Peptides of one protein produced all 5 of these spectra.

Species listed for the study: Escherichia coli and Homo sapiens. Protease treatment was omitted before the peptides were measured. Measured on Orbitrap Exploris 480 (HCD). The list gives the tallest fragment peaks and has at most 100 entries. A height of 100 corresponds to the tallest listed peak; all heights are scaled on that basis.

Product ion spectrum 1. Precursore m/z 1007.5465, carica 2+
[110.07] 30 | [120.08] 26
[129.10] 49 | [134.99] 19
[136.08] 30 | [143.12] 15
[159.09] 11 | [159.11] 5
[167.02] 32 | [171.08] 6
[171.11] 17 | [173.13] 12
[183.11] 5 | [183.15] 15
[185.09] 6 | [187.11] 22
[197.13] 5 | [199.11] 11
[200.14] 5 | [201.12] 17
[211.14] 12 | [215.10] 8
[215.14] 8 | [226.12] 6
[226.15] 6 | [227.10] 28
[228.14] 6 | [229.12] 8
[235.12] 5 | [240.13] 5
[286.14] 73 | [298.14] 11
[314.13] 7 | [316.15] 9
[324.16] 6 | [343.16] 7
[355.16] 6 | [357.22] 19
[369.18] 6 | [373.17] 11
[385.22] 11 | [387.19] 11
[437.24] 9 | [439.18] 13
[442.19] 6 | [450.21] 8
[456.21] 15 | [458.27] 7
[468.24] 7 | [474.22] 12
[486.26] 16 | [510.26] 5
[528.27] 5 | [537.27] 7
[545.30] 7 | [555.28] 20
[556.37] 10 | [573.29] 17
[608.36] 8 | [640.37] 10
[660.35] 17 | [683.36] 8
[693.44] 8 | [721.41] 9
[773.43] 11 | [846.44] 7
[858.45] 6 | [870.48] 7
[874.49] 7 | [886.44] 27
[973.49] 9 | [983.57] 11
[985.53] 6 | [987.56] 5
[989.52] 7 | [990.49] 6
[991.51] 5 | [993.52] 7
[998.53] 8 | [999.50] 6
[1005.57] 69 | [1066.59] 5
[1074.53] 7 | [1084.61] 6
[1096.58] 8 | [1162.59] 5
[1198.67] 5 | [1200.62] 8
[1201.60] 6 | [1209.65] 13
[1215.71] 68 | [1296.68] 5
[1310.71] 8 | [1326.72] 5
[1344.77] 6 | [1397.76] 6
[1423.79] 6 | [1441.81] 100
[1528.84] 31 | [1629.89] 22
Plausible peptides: {"GLDVTSPEPLPTNHPLLTL": "confident, 99%"}
Annotation: 1441.81 = y13, 286.14 = b3, 1005.57 = y9, 1215.71 = y11, 1528.84 = y14, 110.07 = imm H, 227.10 = int(PE), 187.11 = int(DV-CO), 1629.89 = y15, 555.28 = b6-H2O, 171.11 = b2, 201.12 = int(VT), 660.35 = int(PLPTNH), 573.29 = b6, 486.26 = b5, 183.15 = int(PL-CO), 143.12 = a2, 211.14 = int(PL), 173.13 = int(VT-CO), 298.14 = int(DVT-H2O), 199.11 = int(PT), 556.37 = y5, 721.41 = y13^2, 316.15 = int(DVT), 437.24 = int(PEPL), 215.14 = y2-H2O, 215.10 = int(DV), 229.12 = int(LD), 608.36 = y11^2, 693.44 = y6, 545.30 = a6, 314.13 = int(SPE), 468.24 = b5-H2O, 324.16 = int(PEP), 1344.77 = y12, 185.09 = int(SP), 1423.79 = y13-H2O, 987.56 = y9-H2O, 235.12 = int(HP), 991.51 = b10-H2O, 183.11 = int(VT-H2O)

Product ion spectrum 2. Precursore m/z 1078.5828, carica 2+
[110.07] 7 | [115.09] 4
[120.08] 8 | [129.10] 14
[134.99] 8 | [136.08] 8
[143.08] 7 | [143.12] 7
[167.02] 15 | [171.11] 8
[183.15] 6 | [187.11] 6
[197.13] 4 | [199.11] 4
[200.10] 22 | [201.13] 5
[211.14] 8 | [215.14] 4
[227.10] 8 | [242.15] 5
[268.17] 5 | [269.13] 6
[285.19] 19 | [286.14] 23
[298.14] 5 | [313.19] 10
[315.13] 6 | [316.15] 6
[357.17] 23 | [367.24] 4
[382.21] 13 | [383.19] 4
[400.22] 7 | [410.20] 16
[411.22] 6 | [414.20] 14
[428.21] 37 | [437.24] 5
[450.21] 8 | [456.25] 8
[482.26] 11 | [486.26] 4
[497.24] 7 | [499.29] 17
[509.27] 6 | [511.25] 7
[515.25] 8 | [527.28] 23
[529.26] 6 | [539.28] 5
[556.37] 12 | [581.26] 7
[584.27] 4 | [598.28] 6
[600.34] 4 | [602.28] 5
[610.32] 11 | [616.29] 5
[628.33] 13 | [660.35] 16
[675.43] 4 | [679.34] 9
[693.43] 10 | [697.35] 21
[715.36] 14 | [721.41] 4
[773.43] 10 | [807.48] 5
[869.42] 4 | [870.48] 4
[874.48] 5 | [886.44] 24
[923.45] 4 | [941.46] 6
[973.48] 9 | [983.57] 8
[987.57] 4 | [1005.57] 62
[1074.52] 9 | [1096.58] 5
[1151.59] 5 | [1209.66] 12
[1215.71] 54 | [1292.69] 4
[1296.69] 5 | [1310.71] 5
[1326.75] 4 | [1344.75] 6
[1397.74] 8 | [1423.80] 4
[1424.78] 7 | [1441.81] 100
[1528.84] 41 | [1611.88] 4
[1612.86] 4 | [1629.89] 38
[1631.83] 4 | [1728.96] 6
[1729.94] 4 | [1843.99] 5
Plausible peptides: {"AAGLDVTSPEPLPTNHPLLTL": "confident, 99%"}
Annotation: 1441.81 = y13, 1005.57 = y9, 1215.71 = y11, 1528.84 = y14, 1629.89 = y15, 428.21 = b5, 286.14 = int(GLD), 357.17 = int(AGLD), 527.28 = b6, 200.10 = b3, 697.35 = b8-H2O, 285.19 = a4, 499.29 = a6, 660.35 = int(PLPTNH), 410.20 = b5-H2O, 715.36 = b8, 628.33 = b7, 556.37 = y5, 610.32 = b7-H2O, 693.43 = y6, 313.19 = b4, 227.10 = int(PE), 450.21 = int(PTNH), 211.14 = int(PL), 171.11 = int(GL), 143.08 = b2, 110.07 = imm H, 1424.78 = y13-NH3, 143.12 = int(GL-CO), 400.22 = a5, 1728.96 = y16, 509.27 = b6-H2O, 316.15 = int(DVT), 1344.75 = y12, 183.15 = int(PL-CO), 941.46 = b10, 1843.99 = y17, 242.15 = int(AGL), 437.24 = int(PEPL), 807.48 = y7, 298.14 = int(DVT-H2O), 201.13 = int(VT), 1151.59 = b12, 721.41 = y13^2, 199.11 = int(PT), 600.34 = a7, 1611.88 = y15-H2O, 115.09 = a2, 1423.80 = y13-H2O, 987.57 = y9-H2O, 1612.86 = y15-NH3, 215.14 = y2-H2O, 923.45 = b10-H2O, 1326.75 = y12-H2O

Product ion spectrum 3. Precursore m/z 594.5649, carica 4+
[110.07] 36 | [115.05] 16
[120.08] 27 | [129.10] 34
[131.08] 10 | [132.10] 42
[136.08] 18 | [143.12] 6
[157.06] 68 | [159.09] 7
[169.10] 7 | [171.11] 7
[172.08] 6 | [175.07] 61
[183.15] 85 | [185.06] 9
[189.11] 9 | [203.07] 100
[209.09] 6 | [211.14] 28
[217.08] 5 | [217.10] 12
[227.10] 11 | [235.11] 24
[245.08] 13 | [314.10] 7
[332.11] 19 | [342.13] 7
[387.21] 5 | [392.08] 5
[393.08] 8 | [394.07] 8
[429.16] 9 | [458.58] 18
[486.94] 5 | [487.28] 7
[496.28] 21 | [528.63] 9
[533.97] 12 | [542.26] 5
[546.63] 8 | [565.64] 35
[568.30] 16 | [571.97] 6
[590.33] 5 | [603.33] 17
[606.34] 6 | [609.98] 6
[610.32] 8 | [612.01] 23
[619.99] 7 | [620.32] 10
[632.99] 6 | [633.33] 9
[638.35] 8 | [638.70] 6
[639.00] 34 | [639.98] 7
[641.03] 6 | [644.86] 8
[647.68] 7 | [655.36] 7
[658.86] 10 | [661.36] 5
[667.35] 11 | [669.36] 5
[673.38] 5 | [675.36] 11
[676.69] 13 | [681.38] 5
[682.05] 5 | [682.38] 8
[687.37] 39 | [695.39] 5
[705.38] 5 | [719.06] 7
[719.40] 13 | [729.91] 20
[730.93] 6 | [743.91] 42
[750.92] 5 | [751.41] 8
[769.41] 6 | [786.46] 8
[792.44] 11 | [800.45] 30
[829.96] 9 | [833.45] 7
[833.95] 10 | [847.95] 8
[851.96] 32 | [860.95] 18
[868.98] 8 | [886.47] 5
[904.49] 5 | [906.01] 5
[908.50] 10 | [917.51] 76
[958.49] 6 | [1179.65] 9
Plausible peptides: {"SDEPIPAKELERGVAGAHGLLCL": "confident, 99%"}
Annotation: 203.07 = b2, 917.51 = y18^2, 175.07 = a2, 132.10 = y1, 110.07 = imm H, 639.00 = b19^3, 235.11 = y2, 612.01 = y18^3, 332.11 = b3, 860.95 = b17^2, 676.69 = b20^3, 217.10 = y2-H2O, 620.32 = b18^3 M+1, 833.95 = y16^2 M+1, 908.50 = y18-H2O^2, 429.16 = b4, 185.06 = b2-H2O, 682.38 = y20^3 M+1, 868.98 = y17^2, 619.99 = b18^3, 314.10 = b3-H2O, 655.36 = y6, 342.13 = int(DEP), 833.45 = y16^2, 769.41 = y15^2, 387.21 = int(GLLC), 682.05 = y20^3

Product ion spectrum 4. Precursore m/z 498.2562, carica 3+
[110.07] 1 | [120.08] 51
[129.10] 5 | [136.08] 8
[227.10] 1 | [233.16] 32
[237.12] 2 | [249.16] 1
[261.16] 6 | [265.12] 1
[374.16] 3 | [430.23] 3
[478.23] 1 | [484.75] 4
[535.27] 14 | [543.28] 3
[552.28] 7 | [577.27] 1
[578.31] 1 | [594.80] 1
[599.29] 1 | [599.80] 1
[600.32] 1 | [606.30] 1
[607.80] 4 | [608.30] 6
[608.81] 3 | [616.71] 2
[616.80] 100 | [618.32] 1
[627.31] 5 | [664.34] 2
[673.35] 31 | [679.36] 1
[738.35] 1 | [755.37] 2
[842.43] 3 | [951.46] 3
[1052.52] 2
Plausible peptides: {"FLYTGRQPRPEE": "confident, 99%"}
Annotation: 616.80 = y10^2, 120.08 = imm F, 233.16 = a2, 673.35 = b11^2, 535.27 = y9^2, 136.08 = imm Y, 261.16 = b2, 608.30 = y10-NH3^2, 627.31 = y5, 484.75 = y8^2, 607.80 = y10-H2O^2, 374.16 = y3, 951.46 = y8-NH3, 1052.52 = y9-NH3, 755.37 = y6, 237.12 = int(YT-CO), 664.34 = b11-H2O^2, 600.32 = b10-NH3^2, 227.10 = int(PE), 265.12 = int(YT)

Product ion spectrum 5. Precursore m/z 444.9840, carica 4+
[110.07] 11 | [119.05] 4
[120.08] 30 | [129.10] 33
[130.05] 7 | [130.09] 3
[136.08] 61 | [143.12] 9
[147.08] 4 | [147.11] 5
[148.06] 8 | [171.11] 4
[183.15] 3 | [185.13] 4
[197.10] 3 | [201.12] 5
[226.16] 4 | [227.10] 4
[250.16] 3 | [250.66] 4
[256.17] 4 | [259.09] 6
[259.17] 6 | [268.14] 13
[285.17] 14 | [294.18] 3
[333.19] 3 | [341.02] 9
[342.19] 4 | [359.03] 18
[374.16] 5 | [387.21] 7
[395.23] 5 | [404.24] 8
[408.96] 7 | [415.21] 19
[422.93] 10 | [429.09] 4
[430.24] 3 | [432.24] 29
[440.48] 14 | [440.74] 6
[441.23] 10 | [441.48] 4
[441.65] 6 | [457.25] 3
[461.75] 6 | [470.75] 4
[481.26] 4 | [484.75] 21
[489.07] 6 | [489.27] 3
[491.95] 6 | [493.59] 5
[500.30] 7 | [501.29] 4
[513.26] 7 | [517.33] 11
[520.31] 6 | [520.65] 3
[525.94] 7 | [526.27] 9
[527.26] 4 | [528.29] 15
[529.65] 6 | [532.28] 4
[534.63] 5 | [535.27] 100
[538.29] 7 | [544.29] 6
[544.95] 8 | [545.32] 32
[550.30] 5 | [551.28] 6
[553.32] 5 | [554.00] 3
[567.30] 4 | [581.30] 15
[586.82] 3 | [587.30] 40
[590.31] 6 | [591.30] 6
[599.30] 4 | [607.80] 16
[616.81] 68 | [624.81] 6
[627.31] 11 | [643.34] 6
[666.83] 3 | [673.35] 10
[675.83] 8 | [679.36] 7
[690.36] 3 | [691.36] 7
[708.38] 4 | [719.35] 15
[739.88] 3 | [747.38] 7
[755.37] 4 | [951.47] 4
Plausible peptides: {"QRFLYTGRQPRPEE": "confident, 99%"}
Annotation: 535.27 = y9^2, 616.81 = y10^2, 136.08 = imm Y, 545.32 = b4, 120.08 = imm F, 432.24 = b3, 484.75 = y8^2, 415.21 = b3-NH3, 607.80 = y10-H2O^2, 528.29 = b4-NH3, 440.48 = prec-H2O^4, 285.17 = b2, 268.14 = b2-NH3, 517.33 = a4, 627.31 = y5, 673.35 = y11^2, 526.27 = y9-H2O^2, 404.24 = a3, 148.06 = y1, 130.05 = y1-H2O, 691.36 = b5-NH3, 259.09 = y2-H2O, 550.30 = y13^3, 374.16 = y3, 567.30 = b9-NH3^2, 951.47 = y8-NH3, 755.37 = y6, 708.38 = b5, 227.10 = int(PE), 342.19 = int(GRQ)

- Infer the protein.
  Glyoxylate reductase/hydroxypyruvate reductase (GRHPR, Q9UBQ7, Homo sapiens).

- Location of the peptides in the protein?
  SDEPIPAKELERGVAGAHGLLCL (36-58), QRFLYTGRQPRPEE (178-191), FLYTGRQPRPEE (180-191), AAGLDVTSPEPLPTNHPLLTL (265-285), GLDVTSPEPLPTNHPLLTL (267-285).

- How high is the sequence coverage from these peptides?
  They cover 58 of 328 residues (18%).